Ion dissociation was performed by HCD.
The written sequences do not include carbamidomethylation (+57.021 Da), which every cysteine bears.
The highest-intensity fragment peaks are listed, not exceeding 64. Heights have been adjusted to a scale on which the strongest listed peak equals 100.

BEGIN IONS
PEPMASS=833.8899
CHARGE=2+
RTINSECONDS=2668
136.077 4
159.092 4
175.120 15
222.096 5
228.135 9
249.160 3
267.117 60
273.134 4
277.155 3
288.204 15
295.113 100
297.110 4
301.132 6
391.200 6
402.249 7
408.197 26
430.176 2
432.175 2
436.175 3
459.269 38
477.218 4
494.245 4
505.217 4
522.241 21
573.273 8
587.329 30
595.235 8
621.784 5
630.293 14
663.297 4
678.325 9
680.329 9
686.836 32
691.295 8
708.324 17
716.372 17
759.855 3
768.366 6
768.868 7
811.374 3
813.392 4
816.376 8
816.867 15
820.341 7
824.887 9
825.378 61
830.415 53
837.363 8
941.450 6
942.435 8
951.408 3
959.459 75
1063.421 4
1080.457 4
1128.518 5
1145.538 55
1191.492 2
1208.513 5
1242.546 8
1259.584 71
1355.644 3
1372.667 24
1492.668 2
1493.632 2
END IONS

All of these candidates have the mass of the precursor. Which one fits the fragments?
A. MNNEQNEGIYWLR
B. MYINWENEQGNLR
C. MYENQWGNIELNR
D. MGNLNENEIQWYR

B, MYINWENEQGNLR.

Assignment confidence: 0.99
Peak labels:
136.077,immonium Y
159.092,immonium W
175.120,y1
228.135,int IN
249.160,int YI-CO
267.117,a2
273.134,int NW-CO
277.155,int YI
288.204,y2
295.113,b2
301.132,int NW
391.200,int YIN
402.249,y3
408.197,b3
430.176,int NWE
459.269,y4
494.245,a4
505.217,b4-NH3
522.241,b4
573.273,y9++
587.329,y5
621.784,y10-NH3++
630.293,y10++
678.325,y11-NH3++
680.329,a5
686.836,y11++
691.295,b5-NH3
708.324,b5
716.372,y6
759.855,y12-NH3++
768.366,y12++
768.868,y12++ iso1
813.392,y7-NH3
820.341,b6-NH3
824.887,p-H2O++
825.378,p-NH3++
830.415,y7
837.363,b6
941.450,y8-H2O
942.435,y8-NH3
951.408,b7
959.459,y8
1063.421,b8-NH3
1080.457,b8
1128.518,y9-NH3
1145.538,y9
1191.492,b9-NH3
1208.513,b9
1242.546,y10-NH3
1259.584,y10
1355.644,y11-NH3
1372.667,y11
1492.668,b12